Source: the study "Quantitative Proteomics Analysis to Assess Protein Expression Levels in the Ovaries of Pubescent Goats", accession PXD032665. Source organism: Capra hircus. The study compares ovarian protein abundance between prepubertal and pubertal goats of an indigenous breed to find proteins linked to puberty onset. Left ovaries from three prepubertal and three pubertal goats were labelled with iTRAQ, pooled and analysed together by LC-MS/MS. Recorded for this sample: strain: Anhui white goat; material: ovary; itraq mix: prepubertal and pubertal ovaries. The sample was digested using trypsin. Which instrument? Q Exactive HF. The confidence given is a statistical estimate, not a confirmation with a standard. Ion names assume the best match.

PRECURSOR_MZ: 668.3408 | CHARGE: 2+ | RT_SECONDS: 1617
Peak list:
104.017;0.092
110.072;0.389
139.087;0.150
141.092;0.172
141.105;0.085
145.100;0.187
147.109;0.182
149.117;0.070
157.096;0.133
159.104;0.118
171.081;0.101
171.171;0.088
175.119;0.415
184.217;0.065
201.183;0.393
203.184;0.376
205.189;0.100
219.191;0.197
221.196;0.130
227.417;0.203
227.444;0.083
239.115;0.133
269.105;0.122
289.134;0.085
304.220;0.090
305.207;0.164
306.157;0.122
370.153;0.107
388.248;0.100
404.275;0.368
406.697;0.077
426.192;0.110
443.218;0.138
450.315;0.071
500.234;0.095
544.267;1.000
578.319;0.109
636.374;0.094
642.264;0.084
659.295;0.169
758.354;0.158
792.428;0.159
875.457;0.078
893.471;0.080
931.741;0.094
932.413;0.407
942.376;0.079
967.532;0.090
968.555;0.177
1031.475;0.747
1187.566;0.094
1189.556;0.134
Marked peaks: y1 at 175.119, y2 at 306.157, y3 at 443.218, y4 at 544.267, y5 at 659.295, y6 at 758.354, y7 at 932.413, b1 at 404.275, b2 at 578.319, b4 at 792.428, b5 at 893.471, y2-NH3 at 289.134, y3-NH3 at 426.192, y5-NH3 at 642.264, b5-H2O at 875.457, int. TH at 239.115, int. HM at 269.105, int. THM at 370.153, H immonium at 110.072
Possible peptides: {"[iTRAQ8plex]-VC[Propionamide]VDTHMR": "90%"}
PTMs: an iTRAQ 8-plex tag on the N-terminus and propionamide on C2 | Elemental formula: C48[13C]7H94N17[15N]O16S2 | Calculated mass: 1334.6742 Da | Precursor error: -5.3 ppm | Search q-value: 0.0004 | Measured neutral mass: 1334.667 Da | Order not shown by the fragments: none